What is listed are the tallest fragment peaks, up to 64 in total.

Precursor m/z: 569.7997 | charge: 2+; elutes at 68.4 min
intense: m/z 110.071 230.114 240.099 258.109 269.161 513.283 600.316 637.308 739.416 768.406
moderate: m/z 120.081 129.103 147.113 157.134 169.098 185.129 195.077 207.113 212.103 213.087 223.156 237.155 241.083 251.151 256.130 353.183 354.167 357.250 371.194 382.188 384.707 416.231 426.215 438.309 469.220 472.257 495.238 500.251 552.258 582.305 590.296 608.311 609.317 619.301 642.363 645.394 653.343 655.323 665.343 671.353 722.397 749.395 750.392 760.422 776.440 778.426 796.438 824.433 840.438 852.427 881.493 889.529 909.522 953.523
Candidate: QEIPASPFHI [0.99]
PTMs: none | Molecular formula: C53H79N13O15 | Theoretical neutral mass: 1137.5819 Da | Share of listed intensity explained: 64% | Backbone bonds with an ion: 7 of 9 | Organism: Homo sapiens | Observed mass: 1137.585 Da | Residues whose order the peaks leave open: Q1-E2, H9-I10
Fragment assignments:
- 768.406: y7
- 230.114: a2
- 269.161: y2
- 258.109: b2
- 513.283: y4
- 240.099: b2-H2O
- 110.071: Imm-H
- 637.308: int(PASPFH)
- 600.316: y5
- 353.183: b3-H2O
- 852.427: b8-H2O
- 371.194: b3
- 384.707: y7^2+
- 671.353: y6
- 750.392: y7-H2O
- 241.083: b2-NH3
- 382.188: int(PFH)
- 881.493: y8
- 500.251: int(PASPF)
- 256.130: int(PAS)
- 120.081: Imm-F
- 251.151: y2-H2O
- 608.311: b6-H2O
- 416.231: y3
- 469.220: int(SPFH)
- 354.167: b3-NH3
- 169.098: int(PA)
- 582.305: y5-H2O
- 653.343: y6-H2O

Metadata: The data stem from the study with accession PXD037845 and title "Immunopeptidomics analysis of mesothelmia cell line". Organism: Homo sapiens. Sample preparation did not include digestion with a protease. What were the spectra measured on? Orbitrap Fusion.